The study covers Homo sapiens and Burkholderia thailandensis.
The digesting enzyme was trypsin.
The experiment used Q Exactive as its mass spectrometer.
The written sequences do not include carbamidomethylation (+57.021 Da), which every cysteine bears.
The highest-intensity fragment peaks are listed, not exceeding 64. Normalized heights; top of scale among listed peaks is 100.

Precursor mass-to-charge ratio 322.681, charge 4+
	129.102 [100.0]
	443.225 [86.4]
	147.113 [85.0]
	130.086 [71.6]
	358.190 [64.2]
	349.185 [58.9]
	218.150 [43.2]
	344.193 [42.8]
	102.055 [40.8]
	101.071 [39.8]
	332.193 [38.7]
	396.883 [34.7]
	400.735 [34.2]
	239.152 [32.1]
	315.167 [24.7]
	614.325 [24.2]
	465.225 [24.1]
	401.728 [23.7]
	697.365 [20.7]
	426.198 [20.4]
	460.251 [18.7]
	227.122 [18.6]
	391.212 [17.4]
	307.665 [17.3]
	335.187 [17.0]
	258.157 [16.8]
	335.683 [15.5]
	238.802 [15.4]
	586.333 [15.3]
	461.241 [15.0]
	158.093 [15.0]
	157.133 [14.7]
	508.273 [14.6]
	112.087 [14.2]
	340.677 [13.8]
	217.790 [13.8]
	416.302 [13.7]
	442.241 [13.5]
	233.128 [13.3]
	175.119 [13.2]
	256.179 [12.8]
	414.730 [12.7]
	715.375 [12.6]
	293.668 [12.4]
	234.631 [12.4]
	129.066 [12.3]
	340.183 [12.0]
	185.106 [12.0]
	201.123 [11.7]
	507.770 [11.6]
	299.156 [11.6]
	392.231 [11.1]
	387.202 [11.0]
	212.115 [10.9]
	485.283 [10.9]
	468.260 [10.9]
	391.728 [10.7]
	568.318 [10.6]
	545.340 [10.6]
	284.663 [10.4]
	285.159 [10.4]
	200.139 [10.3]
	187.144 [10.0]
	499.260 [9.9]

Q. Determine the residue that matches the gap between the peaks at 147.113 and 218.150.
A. The match is alanine (A): gap 71.037, residue mass 71.037.

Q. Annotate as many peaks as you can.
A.
m/z 147.113: y1
m/z 218.150: y2
m/z 332.193: y3
m/z 460.251: y4
m/z 485.283: b4
m/z 614.325: b5
m/z 307.665: b5²⁺
m/z 715.375: b6
m/z 358.190: b6²⁺
m/z 414.730: b7²⁺
m/z 129.102: y1-H2O
m/z 130.086: y1-NH3
m/z 200.139: y2-H2O
m/z 201.123: y2-NH3
m/z 315.167: y3-NH3
m/z 442.241: y4-H2O
m/z 443.225: y4-NH3
m/z 468.260: b4-NH3
m/z 234.631: b4-NH3²⁺
m/z 299.156: b5-NH3²⁺
m/z 697.365: b6-H2O
m/z 349.185: b6-H2O²⁺
m/z 586.333: a5
m/z 101.071: immonium Q
m/z 102.055: immonium E
m/z 112.087: immonium R-NH3

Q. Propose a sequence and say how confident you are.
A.
1. KRAEETLQNAK, 99%

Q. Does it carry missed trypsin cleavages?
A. 2 (after K1 and R2).